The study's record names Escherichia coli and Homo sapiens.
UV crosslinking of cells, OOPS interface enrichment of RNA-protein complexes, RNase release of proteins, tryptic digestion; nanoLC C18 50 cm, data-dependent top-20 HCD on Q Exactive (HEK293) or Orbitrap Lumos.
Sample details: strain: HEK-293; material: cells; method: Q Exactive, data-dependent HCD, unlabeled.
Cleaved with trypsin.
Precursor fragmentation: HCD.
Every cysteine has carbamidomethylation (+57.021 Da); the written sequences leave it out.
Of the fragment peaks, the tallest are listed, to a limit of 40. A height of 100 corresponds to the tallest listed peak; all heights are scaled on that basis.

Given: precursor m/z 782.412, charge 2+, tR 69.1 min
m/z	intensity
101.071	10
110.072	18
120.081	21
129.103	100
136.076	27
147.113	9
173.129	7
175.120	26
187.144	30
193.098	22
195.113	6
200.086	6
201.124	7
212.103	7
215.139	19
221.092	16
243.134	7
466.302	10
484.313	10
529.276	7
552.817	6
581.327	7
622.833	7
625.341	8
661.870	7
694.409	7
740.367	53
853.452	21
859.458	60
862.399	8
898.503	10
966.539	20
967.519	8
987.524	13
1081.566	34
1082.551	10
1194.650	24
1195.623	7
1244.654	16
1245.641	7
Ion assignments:
175.12	y(1)
625.34	y(5)
859.46	y(7)
987.52	y(8)
1244.65	y(11)
622.83	y(11)++
221.09	b(2)
193.10	a(2)
101.07	imm. Q
110.07	imm. H
120.08	imm. F
136.08	imm. Y
ID: GYVGSIQPHGVFFR 0.90
PTMs: none; Theoretical neutral mass: 1562.7994 Da; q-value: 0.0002; Taxon: Homo sapiens; Residues whose order the peaks leave open: G1-Y2, G4-I6, P8-H9, G10-F13